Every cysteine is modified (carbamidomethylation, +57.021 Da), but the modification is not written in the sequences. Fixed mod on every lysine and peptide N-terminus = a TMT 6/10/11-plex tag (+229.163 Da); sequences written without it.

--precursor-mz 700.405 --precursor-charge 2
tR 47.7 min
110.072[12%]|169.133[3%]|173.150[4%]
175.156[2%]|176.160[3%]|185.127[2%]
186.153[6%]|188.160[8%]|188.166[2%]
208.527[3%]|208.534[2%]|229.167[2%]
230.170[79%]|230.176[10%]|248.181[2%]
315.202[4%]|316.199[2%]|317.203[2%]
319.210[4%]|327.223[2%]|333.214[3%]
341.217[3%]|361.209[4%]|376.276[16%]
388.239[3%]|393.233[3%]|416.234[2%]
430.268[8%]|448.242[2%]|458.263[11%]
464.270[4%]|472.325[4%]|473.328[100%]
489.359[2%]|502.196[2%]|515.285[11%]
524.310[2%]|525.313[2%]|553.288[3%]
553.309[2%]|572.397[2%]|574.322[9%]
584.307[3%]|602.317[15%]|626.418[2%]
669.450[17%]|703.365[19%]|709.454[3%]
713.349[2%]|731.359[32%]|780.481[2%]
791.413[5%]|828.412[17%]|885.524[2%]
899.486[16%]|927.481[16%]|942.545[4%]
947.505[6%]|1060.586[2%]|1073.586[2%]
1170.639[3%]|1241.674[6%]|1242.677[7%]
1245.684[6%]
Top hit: PMGSEPVPK
Confidence: 99%
Mods: only the fixed ones; Calculated monoisotopic mass: 1398.7947 Da; Explained intensity: 71%; Backbone bonds with an ion: 8 of 8; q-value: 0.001; From protein: Electrogenic aspartate/glutamate antiporter SLC25A13, mitochondrial (SLC25A13, Q9UJS0); Precursor neutral mass: 1398.795 Da
Identified fragments:
110.072[12%] ?|169.133[3%] ?|173.150[4%] ?
175.156[2%] ?|176.160[3%] ?|185.127[2%] ?
186.153[6%] ?|188.160[8%] ?|188.166[2%] ?
208.527[3%] ?|208.534[2%] ?|229.167[2%] ?
230.170[79%] intact tag|230.176[10%] ?|248.181[2%] ?
315.202[4%] ?|316.199[2%] ?|317.203[2%] ?
319.210[4%] ?|327.223[2%] b1+|333.214[3%] ?
341.217[3%] ?|361.209[4%] ?|376.276[16%] y1+
388.239[3%] ?|393.233[3%] ?|416.234[2%] ?
430.268[8%] a2+|448.242[2%] ?|458.263[11%] b2+
464.270[4%] ?|472.325[4%] ?|473.328[100%] y2+
489.359[2%] ?|502.196[2%] ?|515.285[11%] b3+
524.310[2%] ?|525.313[2%] ?|553.288[3%] ?
553.309[2%] ?|572.397[2%] y3+|574.322[9%] a4+
584.307[3%] b4-H2O+|602.317[15%] b4+|626.418[2%] ?
669.450[17%] y4+|703.365[19%] a5+|709.454[3%] ?
713.349[2%] b5-H2O+|731.359[32%] b5+|780.481[2%] y5-H2O+
791.413[5%] ?|828.412[17%] b6+|885.524[2%] y6+
899.486[16%] a7+|927.481[16%] b7+|942.545[4%] y7+
947.505[6%] ?|1060.586[2%] ?|1073.586[2%] y8+
1170.639[3%] ?|1241.674[6%] ?|1242.677[7%] ?
1245.684[6%] ?

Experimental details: Sample organism: Homo sapiens. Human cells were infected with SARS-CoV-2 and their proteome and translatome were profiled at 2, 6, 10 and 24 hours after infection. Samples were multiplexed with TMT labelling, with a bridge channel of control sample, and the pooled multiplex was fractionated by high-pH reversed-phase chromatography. Sample details: run type: fraction series; material: cells; fraction: 4. Protein digestion was performed with trypsin. Instrument: Q Exactive HF (fragmentation by HCD).